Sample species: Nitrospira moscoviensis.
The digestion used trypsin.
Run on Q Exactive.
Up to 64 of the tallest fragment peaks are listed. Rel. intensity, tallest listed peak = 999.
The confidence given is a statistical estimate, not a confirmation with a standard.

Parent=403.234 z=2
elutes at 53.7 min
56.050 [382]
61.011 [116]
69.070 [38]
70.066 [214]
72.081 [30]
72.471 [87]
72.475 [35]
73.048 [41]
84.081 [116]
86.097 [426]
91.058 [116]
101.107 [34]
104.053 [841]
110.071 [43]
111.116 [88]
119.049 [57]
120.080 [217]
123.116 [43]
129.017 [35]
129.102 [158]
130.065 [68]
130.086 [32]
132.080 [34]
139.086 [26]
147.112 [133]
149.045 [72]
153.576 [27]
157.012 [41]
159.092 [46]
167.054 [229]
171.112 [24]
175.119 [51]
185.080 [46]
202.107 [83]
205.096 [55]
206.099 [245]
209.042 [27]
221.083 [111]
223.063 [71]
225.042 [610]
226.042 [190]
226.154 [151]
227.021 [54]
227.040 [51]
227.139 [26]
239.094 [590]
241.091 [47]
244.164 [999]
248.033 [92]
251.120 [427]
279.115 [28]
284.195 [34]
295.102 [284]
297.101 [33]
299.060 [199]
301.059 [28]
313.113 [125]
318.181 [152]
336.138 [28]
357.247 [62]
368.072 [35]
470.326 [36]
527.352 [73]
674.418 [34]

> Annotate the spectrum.
147.11 y1+ +K, 244.16 y2+ +P, 357.25 y3+ +I, 470.33 y4+ +L, 527.35 y5+ +G, 674.42 y6+ +F, 279.12 b2+ +MF, 336.14 b3+ +G, 129.10 y1-H2O+, 130.09 y1-NH3+, 226.15 y2-H2O+, 227.14 y2-NH3+, 251.12 a2+, 171.11 GL internal, 205.10 FG internal, 284.20 GLI internal, 318.18 FGL internal, 70.07 immonium P, 84.08 immonium K-NH3, 86.10 immonium L/I, 101.11 immonium K, 104.05 immonium M, 120.08 immonium F

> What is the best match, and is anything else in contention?
MFGLIPK, firm

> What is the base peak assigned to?
The ion y2+ accounts for m/z 244.164: the last 2 residues (PK), charge 1+.

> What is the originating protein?
Phosphate transport regulator (NITMOv2_0712, A0A0K2G864), residues 1 to 7.